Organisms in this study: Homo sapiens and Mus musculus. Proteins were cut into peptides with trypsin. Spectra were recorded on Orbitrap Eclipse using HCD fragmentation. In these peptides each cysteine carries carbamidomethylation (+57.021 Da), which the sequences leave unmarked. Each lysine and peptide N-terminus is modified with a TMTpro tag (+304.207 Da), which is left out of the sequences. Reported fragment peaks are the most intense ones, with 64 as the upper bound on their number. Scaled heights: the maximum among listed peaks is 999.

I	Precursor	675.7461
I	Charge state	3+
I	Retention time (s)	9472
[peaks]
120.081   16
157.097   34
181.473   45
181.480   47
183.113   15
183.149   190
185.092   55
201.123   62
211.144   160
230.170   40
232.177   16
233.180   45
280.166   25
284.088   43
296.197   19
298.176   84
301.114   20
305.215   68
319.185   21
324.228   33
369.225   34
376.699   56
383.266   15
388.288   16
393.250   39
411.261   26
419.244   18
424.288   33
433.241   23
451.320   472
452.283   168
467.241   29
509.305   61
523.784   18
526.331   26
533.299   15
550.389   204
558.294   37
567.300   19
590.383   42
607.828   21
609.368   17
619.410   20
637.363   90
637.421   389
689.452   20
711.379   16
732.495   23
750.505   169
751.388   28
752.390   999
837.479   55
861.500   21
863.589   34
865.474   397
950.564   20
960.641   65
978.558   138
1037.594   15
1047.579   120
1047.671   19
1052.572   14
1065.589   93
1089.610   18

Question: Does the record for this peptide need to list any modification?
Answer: The answer is no.

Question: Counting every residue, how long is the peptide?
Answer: Number of residues: 13.

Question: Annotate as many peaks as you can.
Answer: [(120.08, "imm(F)"), (157.10, "SP-CO internal"), (183.11, "IS-H2O internal"), (183.15, "PL-CO internal"), (185.09, "SP internal"), (201.12, "IS internal"), (211.14, "PL internal"), (280.17, "ISP-H2O internal"), (298.18, "ISP internal"), (301.11, "GQD internal"), (305.22, "cleaved tag"), (324.23, "PLL internal"), (411.26, "IISP internal"), (424.29, "a1"), (451.32, "y1"), (452.28, "b1"), (509.31, "b2"), (550.39, "y2"), (609.37, "a3"), (619.41, "y3-H2O"), (637.36, "b3"), (637.42, "y3"), (732.50, "y4-H2O"), (750.51, "y4"), (752.39, "b4"), (837.48, "a5"), (863.59, "y5"), (865.47, "b5"), (950.56, "a6"), (960.64, "y6"), (978.56, "b6"), (1037.59, "a7"), (1047.58, "b7-H2O"), (1047.67, "y7"), (1065.59, "b7")]

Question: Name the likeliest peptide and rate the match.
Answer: FGQDIISPLLSVK - 99%